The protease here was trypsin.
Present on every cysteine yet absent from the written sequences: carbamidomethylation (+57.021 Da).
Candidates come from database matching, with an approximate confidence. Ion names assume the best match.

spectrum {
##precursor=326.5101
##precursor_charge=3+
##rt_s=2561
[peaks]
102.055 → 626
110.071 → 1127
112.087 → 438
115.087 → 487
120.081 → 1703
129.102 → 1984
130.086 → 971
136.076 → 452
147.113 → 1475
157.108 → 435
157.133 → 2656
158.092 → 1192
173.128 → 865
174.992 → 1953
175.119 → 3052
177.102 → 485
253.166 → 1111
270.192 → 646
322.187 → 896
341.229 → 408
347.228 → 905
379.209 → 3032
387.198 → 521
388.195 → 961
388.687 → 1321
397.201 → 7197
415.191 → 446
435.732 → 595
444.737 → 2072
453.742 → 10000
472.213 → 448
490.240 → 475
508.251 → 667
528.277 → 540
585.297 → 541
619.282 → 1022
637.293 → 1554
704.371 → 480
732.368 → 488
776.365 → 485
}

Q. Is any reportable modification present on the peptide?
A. No reportable modification.

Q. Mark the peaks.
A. 175.119 [y1 +R] | 322.187 [y2 +F] | 508.251 [y4 +DA] | 637.293 [y5 +E] | 397.201 [y6++ +R] | 453.742 [y7++ +I] | 341.229 [b3 +AIR] | 585.297 [b5 +ED] | 157.108 [y1-H2O] | 158.092 [y1-NH3] | 490.240 [y4-H2O] | 619.282 [y5-H2O] | 776.365 [y6-NH3] | 388.195 [y6-H2O++] | 388.687 [y6-NH3++] | 444.737 [y7-H2O++] | 157.133 [a2] | 270.192 [internal-IR] | 472.213 [internal-REDA] | 102.055 [imm. E] | 112.087 [imm. R-NH3] | 120.081 [imm. F]

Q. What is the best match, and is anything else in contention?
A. AIREDAFR
Conf.: almost certain
Also possible: -

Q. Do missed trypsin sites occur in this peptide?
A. Cleavage did not occur after R3; the total is 1.

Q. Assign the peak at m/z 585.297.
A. That peak, m/z 585.297, is b5: the first 5 residues (AIRED), charge 1+.

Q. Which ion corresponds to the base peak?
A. You are looking at y7++ at m/z 453.742, which corresponds to the last 7 residues (IREDAFR), charge 2+.

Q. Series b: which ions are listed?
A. b3 and b5.